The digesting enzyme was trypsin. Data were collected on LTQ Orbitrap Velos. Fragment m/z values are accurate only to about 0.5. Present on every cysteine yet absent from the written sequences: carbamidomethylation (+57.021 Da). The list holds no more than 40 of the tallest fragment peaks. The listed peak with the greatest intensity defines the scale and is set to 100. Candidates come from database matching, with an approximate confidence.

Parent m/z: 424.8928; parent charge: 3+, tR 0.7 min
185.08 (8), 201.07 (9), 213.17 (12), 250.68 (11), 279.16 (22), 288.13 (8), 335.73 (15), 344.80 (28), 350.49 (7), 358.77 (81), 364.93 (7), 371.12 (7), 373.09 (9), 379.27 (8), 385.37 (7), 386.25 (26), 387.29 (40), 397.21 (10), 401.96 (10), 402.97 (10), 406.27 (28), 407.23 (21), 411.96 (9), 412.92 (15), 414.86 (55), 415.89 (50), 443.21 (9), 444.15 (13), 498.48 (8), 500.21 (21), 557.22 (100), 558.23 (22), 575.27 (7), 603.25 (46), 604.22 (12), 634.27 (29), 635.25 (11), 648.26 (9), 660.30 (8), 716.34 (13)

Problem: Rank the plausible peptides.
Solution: DKIM(+15.99)VLGGGPNR (99%)

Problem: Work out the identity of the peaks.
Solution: 557.22 = y6; 358.77 = b6(2+); 603.25 = b5; 387.29 = b7(2+); 386.25 = y3; 279.16 = y6(2+); 558.23 = y6 13C; 500.21 = y5; 335.73 = y7(2+); 444.15 = b9(2+); 716.34 = b6; 604.22 = b5 13C; 250.68 = y5(2+); 443.21 = y4; 385.37 = y8(2+); 575.27 = a5

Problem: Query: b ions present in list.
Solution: b5, b6, b7 and b9.

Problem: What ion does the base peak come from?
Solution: The peak at m/z 557.22 is y6: the last 6 residues (GGGPNR), charge 1+.

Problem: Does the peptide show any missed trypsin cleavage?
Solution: 1 in total, after K2.

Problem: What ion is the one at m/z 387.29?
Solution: The ion b7(2+) gives the peak at m/z 387.29; it corresponds to the first 7 residues (DKIMVLG), charge 2+.